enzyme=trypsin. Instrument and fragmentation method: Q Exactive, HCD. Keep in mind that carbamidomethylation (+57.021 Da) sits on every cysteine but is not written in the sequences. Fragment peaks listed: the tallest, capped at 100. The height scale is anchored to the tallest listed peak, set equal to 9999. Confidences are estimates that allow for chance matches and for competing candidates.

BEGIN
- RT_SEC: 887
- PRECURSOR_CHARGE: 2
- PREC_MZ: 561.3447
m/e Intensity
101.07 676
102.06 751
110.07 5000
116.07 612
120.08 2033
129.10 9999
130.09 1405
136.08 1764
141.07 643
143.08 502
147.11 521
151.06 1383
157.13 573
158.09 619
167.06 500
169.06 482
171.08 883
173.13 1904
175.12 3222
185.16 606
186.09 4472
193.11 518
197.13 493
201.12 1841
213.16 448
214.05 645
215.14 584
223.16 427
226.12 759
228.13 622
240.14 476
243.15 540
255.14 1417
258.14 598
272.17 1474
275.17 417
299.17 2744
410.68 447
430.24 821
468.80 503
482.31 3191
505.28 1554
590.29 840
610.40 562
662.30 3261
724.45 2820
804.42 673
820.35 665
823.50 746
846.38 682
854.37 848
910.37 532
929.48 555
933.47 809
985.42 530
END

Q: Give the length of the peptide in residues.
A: The peptide is 10 residues long.

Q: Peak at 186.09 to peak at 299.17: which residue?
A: That is a gap of 113.08, so it matches leucine or isoleucine (L/I) (residue mass 113.08).

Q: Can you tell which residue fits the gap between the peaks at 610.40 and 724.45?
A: The residue mass of asparagine (N) is 114.04, which matches the gap of 114.05.

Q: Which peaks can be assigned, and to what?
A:
- 175.12: y1 +R
- 272.17: y2 +P
- 482.31: y4 +PL
- 610.40: y5 +K
- 724.45: y6 +N
- 823.50: y7 +V
- 468.80: y8++ +L
- 186.09: b2 +AN
- 299.17: b3 +L
- 255.14: y2-NH3
- 169.06: b2-NH3
- 158.09: a2

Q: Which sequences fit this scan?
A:
* ANLVNKPLPR (99%)

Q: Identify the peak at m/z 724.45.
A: m/z 724.45 is identified as y6, representing the last 6 residues (NKPLPR), charge 1+.

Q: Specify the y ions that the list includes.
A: y1, y2, y4, y5, y6, y7 and y8.

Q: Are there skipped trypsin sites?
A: None.

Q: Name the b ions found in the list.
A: b2 and b3.